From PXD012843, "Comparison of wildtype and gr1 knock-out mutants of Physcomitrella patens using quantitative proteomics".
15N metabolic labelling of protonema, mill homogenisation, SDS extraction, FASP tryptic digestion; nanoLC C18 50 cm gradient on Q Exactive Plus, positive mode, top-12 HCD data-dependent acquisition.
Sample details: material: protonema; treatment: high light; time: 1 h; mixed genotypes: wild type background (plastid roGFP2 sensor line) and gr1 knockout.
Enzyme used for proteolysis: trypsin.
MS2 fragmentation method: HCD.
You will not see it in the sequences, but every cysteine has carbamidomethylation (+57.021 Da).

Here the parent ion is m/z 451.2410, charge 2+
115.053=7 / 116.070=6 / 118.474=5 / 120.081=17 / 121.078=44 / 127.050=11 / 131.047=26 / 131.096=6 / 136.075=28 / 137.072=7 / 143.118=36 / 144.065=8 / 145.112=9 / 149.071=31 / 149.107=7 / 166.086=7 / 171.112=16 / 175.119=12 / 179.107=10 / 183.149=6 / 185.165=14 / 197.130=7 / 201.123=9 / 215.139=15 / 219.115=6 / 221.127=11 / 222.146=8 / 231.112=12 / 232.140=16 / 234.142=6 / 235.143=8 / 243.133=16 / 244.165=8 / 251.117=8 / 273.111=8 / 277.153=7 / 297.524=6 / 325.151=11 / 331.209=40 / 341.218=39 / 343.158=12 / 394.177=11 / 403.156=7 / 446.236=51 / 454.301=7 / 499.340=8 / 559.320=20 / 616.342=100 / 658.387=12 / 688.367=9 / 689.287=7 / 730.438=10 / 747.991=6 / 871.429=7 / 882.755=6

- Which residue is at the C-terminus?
  That is arginine (R).

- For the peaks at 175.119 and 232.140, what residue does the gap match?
  Difference 57.021, in line with glycine (G) (residue mass 57.021).

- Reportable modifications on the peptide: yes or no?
  No, none.

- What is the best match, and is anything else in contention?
  GDLGIDVGR, secure

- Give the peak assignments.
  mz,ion
175.119,y1 +R
232.140,y2 +G
331.209,y3 +V
446.236,y4 +D
559.320,y5 +I
616.342,y6 +G
343.158,b4
325.151,b4-H2O

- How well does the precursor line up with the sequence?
  The deviation from the calculated m/z of 451.2405 is +1.1 ppm.

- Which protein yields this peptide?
  Nucleoside diphosphate kinase (LOC112289340, A0A2K1JQ18), residues 170 to 178.

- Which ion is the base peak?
  You are looking at y6 at m/z 616.342, which corresponds to the last 6 residues (GIDVGR), charge 1+.